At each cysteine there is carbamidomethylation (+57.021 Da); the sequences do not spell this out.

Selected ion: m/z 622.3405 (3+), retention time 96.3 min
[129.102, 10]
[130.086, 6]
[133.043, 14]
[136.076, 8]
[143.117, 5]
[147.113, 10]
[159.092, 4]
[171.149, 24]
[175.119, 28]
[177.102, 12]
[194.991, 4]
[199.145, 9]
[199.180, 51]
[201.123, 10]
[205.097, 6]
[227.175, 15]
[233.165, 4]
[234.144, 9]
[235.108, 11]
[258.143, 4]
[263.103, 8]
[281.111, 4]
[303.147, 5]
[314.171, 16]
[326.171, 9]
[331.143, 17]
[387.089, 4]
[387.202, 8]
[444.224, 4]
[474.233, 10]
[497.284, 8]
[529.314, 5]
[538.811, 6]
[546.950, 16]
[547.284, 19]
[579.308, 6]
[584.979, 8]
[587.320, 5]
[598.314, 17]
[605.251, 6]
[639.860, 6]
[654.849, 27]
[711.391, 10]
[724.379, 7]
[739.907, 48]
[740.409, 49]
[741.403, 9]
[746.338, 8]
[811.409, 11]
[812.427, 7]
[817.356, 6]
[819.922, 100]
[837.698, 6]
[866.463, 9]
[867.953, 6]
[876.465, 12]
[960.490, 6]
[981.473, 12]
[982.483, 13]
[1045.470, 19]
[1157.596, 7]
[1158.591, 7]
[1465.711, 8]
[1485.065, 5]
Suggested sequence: LLCGLLSDRLHISPDR
Match confidence: 0.99
Monoisotopic mass: 1863.9989 Da | Mass error: +0.4 ppm | Bond coverage: 12 of 15 | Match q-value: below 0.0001 | Species: Mus musculus | Precursor neutral mass: 1864.000 Da | Order taken from the database: S7-D8, R9-L10, P14-D15
Assignments: immonium C(cam) at 133.04 | y1 at 175.12 | a2 at 199.18 | int. LS at 201.12 | b2 at 227.18 | int. LCG at 331.14 | b3 at 387.20 | b4 at 444.22 | y4 at 474.23 | y8²⁺ at 497.28 | y14³⁺ at 546.95 | y14³⁺ iso1 at 547.28 | y5 at 587.32 | y10²⁺ at 598.31 | b11²⁺ at 639.86 | y11²⁺ at 654.85 | y12²⁺ at 711.39 | y6 at 724.38 | b13²⁺ at 739.91 | b13²⁺ iso1 at 740.41 | y14-NH3²⁺ at 811.41 | y14²⁺ at 819.92 | y15-NH3²⁺ at 867.95 | y15²⁺ at 876.47

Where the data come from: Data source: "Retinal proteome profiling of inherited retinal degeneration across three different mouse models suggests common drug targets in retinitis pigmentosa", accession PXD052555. The origin of the sample is Mus musculus. Sample conditions: material: retina; genotype: wild type; health: healthy; time: postnatal day 38; setting: dark rearing to postnatal day 28, then cyclic light rearing for 9 days; sex: female. Proteins were subjected to digestion with trypsin. MS/MS on Q Exactive, fragmentation by HCD.